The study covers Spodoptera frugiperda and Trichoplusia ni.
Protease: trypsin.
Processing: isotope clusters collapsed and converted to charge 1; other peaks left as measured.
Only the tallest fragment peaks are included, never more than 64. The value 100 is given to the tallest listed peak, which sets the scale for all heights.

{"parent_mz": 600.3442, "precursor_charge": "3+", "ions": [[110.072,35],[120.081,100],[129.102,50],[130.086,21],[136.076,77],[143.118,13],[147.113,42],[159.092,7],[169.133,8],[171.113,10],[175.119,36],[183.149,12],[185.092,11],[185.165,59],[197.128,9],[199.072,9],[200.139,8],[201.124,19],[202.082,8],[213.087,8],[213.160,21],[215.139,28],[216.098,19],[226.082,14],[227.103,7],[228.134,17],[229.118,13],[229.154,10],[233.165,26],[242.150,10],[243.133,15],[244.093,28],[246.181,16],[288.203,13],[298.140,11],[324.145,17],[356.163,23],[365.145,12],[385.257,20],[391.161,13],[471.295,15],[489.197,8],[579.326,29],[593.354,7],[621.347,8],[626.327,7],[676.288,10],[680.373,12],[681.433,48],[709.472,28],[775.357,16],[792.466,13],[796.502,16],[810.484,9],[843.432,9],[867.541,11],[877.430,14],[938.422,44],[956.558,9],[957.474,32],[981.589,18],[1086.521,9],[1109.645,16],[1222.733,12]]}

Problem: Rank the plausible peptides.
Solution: IVNSYLQNASPVKPLR
Confidence: 0.99

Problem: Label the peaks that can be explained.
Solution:
136.08 immonium Y
185.17 a2+
175.12 y1+
709.47 y6+
213.16 b2+
385.26 y3+
981.59 y9+
1109.65 y10+
796.50 y7+
288.20 y2+
365.15 internal-NSY
1222.73 y11+
867.54 y8+